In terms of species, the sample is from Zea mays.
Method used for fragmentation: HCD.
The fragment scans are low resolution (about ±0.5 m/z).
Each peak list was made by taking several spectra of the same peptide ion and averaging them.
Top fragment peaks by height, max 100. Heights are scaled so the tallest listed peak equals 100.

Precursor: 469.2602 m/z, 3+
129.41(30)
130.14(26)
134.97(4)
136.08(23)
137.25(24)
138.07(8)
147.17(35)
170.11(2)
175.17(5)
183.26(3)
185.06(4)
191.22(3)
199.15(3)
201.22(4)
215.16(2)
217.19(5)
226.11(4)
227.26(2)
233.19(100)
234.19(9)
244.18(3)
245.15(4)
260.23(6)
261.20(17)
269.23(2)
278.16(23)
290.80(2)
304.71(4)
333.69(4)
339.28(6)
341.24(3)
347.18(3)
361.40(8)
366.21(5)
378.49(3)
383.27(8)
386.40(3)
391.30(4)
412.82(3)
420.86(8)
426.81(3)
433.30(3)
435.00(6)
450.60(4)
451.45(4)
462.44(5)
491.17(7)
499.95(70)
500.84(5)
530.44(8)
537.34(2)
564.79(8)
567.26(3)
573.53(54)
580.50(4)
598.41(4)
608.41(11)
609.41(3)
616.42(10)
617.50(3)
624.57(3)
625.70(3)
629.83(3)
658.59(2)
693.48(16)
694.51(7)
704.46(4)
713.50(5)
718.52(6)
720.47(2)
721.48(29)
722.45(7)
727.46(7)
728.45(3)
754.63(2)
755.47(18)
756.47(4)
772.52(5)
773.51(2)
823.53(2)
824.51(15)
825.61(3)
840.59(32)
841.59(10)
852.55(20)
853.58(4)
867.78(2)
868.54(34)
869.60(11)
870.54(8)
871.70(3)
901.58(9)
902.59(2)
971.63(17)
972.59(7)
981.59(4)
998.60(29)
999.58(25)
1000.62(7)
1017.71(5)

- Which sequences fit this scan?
  FIFPERPGALMK (0.99)

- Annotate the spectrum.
  130.14 (y1-NH3), 147.17 (y1), 233.19 (a2), 261.20 (b2), 278.16 (y2), 391.30 (y3), 499.95 (y9²⁺), 573.53 (y10²⁺), 616.42 (y6), 617.50 (y6+i), 755.47 (y7-NH3), 756.47 (y7-NH3+i), 772.52 (y7), 773.51 (y7+i), 901.58 (y8), 902.59 (y8+i), 998.60 (y9)

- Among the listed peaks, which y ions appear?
  y1, y2, y3, y6, y7, y8, y9 and y10.